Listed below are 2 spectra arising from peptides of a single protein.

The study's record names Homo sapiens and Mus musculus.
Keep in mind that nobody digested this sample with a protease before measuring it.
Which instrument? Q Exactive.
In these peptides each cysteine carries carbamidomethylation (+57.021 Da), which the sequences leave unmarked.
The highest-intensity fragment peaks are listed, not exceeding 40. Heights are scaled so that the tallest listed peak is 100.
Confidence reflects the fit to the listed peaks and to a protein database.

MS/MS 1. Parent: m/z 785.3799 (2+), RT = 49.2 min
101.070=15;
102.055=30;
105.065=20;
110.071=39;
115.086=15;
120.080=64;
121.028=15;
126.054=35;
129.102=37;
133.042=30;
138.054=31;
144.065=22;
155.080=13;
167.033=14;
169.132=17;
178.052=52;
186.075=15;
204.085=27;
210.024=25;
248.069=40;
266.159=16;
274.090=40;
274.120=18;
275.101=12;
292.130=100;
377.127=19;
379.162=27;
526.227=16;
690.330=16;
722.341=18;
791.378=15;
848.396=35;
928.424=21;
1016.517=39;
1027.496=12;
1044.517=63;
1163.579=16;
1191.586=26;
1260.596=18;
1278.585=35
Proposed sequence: HKFYNTGPVFSCL
Conf.: almost certain, 98%
Identified fragments: 110.07 is imm(H), 120.08 is imm(F), 133.04 is imm(C(cam)), 155.08 is internal GP, 248.07 is internal SC, 266.16 is b2+, 274.12 is y2-H2O+, 292.13 is y2+, 379.16 is y3+, 526.23 is y4+, 690.33 is b5+, 791.38 is b6+, 848.40 is b7+, 928.42 is b8-NH3+, 1016.52 is a9+, 1027.50 is b9-NH3+, 1044.52 is b9+, 1191.59 is b10+, 1260.60 is b11-H2O+

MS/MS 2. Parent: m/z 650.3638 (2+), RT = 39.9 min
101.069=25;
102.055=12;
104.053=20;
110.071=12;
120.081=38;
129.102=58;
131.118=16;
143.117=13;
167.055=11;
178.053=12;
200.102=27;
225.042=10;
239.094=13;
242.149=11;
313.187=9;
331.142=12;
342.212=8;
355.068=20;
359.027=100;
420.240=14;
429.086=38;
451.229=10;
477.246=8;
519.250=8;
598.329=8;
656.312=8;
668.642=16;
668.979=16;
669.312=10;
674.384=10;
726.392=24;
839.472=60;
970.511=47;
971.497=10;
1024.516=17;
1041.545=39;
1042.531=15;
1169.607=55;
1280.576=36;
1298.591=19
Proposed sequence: AKAAANAQLMAQI-[Amidated]
Conf.: almost certain, 99%
Identified fragments: 101.07 is imm(Q), 104.05 is imm(M), 131.12 is y1+, 242.15 is y2-NH3+, 313.19 is y3-NH3+, 331.14 is internal MAQ, 342.21 is b4+, 420.24 is b9++, 477.25 is b10-NH3++, 598.33 is b7+, 726.39 is b8+, 839.47 is b9+, 970.51 is b10+, 1024.52 is b11-NH3+, 1041.55 is b11+, 1169.61 is b12+

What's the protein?
Urocortin-3 (Ucn3, Q924A4, Mus musculus).

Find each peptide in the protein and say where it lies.
HKFYNTGPVFSCL (24-36), AKAAANAQLMAQI (148-160).

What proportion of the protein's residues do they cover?
Residues covered: 26; residues in the protein: 164; coverage: 16%.